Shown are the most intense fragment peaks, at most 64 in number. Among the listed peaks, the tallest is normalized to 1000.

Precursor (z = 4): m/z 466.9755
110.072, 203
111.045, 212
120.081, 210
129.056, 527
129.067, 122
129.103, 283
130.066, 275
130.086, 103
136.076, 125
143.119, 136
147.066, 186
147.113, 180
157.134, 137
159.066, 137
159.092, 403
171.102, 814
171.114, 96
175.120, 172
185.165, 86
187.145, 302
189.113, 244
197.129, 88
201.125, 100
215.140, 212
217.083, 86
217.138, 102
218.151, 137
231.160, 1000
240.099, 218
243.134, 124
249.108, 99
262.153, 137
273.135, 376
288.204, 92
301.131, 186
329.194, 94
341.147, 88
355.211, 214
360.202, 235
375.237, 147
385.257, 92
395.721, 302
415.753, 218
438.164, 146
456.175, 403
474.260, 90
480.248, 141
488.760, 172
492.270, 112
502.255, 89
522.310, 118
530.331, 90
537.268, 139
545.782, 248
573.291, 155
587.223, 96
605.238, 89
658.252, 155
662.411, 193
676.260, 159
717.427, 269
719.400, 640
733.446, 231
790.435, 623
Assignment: Q[Deamidated]QTDMAVNWAGGLHHAK
Conf.: 80%
Runners-up: QQ[Deamidated]TDMAVNWAGGLHHAK - 20%
Too few site-determining ions to place the modification firmly.
Species: Homo sapiens
Neutral mass: 1863.873 Da
Fragment assignments for the leading candidate:
110.072	imm H
129.103	y1-H2O
130.086	y1-NH3
147.113	y1
159.092	imm W
201.125	y2-NH3
218.151	y2
240.099	b2-H2O
341.147	b3-H2O
355.211	y3
360.202	y7²⁺
395.721	y8²⁺
456.175	b4-H2O
474.260	y4-H2O
480.248	y9-NH3²⁺
488.760	y9²⁺
492.270	y4
537.268	y10-NH3²⁺
545.782	y10²⁺
658.252	b6-H2O
676.260	b6
719.400	y7
790.435	y8

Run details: The analysed material came from Homo sapiens. The protease here was trypsin. Ions fragmented via HCD.